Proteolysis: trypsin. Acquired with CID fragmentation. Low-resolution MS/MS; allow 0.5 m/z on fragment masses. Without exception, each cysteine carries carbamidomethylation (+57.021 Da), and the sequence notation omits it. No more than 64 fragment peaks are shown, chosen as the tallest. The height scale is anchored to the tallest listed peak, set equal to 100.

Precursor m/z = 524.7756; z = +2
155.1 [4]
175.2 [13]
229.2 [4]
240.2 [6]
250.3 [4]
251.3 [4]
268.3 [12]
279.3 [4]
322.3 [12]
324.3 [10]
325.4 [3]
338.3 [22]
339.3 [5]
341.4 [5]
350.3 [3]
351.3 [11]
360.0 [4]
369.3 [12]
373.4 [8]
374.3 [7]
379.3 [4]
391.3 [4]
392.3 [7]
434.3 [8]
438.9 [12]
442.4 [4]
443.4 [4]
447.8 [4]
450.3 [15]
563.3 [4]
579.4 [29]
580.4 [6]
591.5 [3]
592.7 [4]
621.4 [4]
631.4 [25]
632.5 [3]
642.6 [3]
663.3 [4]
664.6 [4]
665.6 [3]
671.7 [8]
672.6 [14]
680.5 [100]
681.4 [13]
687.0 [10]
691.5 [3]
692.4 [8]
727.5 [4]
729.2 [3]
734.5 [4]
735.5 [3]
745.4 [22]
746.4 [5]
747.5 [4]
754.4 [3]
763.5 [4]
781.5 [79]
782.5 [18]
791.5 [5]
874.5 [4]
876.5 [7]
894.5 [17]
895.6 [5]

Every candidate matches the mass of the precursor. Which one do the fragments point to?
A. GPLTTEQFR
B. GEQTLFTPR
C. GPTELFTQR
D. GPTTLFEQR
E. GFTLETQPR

Answer: A
b and y ion matches: 14 for A, 4 for B, 7 for C, 8 for D and 3 for E.

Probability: 99%
Fragment ions: y1 = 175.2 | y2 = 322.3 | y3 = 450.3 | y4 = 579.4 | y5 = 680.5 | y6 = 781.5 | y6++ = 391.3 | y7 = 894.5 | y7++ = 447.8 | b2 = 155.1 | b3 = 268.3 | b4 = 369.3 | b7 = 727.5 | b8 = 874.5 | y6-H2O = 763.5 | y7-H2O = 876.5 | y7-H2O++ = 438.9 | b3-H2O = 250.3 | b4-H2O = 351.3 | a3 = 240.2 | a5 = 442.4 | y4 iso1 = 580.4 | y5 iso1 = 681.4 | y6 iso1 = 782.5 | y7 iso1 = 895.6